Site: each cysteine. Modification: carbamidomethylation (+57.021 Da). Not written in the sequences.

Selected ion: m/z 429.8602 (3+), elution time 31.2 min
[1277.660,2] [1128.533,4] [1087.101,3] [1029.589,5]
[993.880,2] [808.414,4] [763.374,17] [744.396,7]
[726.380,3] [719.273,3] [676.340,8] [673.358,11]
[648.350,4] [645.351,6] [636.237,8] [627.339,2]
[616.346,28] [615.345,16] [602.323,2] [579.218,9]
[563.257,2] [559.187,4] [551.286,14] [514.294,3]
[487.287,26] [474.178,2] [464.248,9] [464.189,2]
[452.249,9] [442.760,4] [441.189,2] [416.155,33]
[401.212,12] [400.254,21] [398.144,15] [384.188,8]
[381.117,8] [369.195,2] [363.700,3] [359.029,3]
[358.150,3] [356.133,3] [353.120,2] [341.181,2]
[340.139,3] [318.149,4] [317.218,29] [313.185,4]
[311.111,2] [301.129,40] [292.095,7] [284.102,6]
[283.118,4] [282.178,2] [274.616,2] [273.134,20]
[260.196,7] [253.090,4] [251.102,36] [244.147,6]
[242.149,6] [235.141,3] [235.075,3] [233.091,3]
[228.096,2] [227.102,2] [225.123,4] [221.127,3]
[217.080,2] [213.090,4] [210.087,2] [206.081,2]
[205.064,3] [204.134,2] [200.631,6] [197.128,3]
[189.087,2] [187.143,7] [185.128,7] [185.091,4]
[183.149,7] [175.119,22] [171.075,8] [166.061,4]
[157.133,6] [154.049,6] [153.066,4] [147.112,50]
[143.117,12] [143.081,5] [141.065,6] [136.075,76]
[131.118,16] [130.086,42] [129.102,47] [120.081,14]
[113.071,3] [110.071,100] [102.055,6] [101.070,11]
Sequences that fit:
- DYHYGTSM[Oxidation]GLK: 99%
Molecular formula: C56H82N14O19S | Share of listed intensity explained: 61% | Bond coverage: 8 of 10 | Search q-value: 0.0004 | Precursor neutral mass: 1286.559 Da | Order not fixed by the main ion series: D1-H3
Peak assignments:
H immonium 110.071
Y immonium 136.075
y1+ 147.112
y1-H2O+ 129.102
y1-NH3+ 130.086
YH internal 301.129
a2+ 251.102
b3+ 416.155
y3+ 317.218
y5-CH4SO+ 487.287
y4-CH4SO+ 400.254
YH-CO internal 273.134
b3-H2O+ 398.144
y5+ 551.286
b4+ 579.218
y4+ 464.248
b5+ 636.237
TS-H2O internal 171.075
y2+ 260.196
SM[Oxidation]G internal 292.095
y7-CH4SO+ 645.351
y8-CH4SO+ 808.414
M[Oxidation]GL internal 318.149
SM[Oxidation] internal 235.075
M[Oxidation]G internal 205.064
b6-H2O+ 719.273
HYG internal 358.150
TS internal 189.087
YHY internal 464.189

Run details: The sample: material: cell pellet. Protease: trypsin. MS used: Q Exactive.